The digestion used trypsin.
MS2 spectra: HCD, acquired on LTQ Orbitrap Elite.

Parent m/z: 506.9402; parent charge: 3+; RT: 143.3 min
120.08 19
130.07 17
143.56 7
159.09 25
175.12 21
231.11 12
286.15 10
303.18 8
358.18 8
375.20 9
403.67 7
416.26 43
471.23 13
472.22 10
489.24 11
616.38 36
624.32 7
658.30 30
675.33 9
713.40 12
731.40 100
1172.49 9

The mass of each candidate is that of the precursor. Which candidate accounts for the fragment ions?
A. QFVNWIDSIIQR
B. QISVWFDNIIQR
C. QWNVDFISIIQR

Answer: A
b and y ions matched in the spectrum: 8 for A, 3 for B and 4 for C.

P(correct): 0.99
Peak identities:
y6: 731.40
y3: 416.26
y5: 616.38
b5-NH3: 658.30
immonium W: 159.09
y1: 175.12
immonium F: 120.08
b4-H2O: 471.23
y6-H2O: 713.40
b4: 489.24
y2-NH3: 286.15
b4-NH3: 472.22
b5: 675.33
b3: 375.20
y2: 303.18
b3-NH3: 358.18